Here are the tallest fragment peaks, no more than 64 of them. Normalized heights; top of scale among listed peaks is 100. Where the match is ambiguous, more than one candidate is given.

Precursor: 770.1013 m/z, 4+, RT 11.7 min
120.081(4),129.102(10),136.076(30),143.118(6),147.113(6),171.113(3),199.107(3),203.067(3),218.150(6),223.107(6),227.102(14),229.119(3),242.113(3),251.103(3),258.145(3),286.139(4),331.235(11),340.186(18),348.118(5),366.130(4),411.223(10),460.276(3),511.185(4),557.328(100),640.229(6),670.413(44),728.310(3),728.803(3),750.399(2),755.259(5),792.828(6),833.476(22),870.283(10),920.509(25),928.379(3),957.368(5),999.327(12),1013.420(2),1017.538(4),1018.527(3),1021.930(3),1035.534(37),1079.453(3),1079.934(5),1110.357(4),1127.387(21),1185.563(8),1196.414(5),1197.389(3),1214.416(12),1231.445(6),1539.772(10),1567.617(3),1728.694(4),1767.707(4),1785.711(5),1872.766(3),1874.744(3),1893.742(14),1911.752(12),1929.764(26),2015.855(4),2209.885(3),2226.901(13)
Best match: NGDSHEDDEQSKLEGSGSGLDSYLPELAK
Posterior probability: 0.60
Runners-up: NGDSHEDDEQSKLEGSGSGIDSYLPELAK 0.35
Leucine and isoleucine cannot be told apart here.
Annotated peaks (best match):
129.102  y1-H2O
136.076  imm Y
143.118  int GL-CO
147.113  y1
171.113  int GL
199.107  int PE-CO
203.067  int DS
218.150  y2
223.107  int SY-CO
227.102  int PE
229.119  int LD
251.103  int SY
258.145  int SGL
286.139  int GLD
331.235  y3
340.186  int LPE
348.118  int DSY-H2O
366.130  int DSY
411.223  int PELA
460.276  y4
511.185  b5
557.328  y5
640.229  b6
670.413  y6
755.259  b7
792.828  b14++
833.476  y7
870.283  b8
920.509  y8
999.327  b9
1013.420  b20-NH3++
1021.930  b20++
1035.534  y9
1110.357  b10-NH3
1127.387  b10
1196.414  b11-H2O
1197.389  b11-NH3
1214.416  b11
1567.617  b14-NH3
1728.694  b16
1767.707  b17-H2O
1785.711  b17
1911.752  b19-H2O
1929.764  b19
2226.901  b22-H2O

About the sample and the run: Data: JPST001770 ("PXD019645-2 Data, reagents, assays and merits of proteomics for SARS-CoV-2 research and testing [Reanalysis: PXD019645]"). Protease: trypsin. The instrument in this experiment was Orbitrap Fusion Lumos.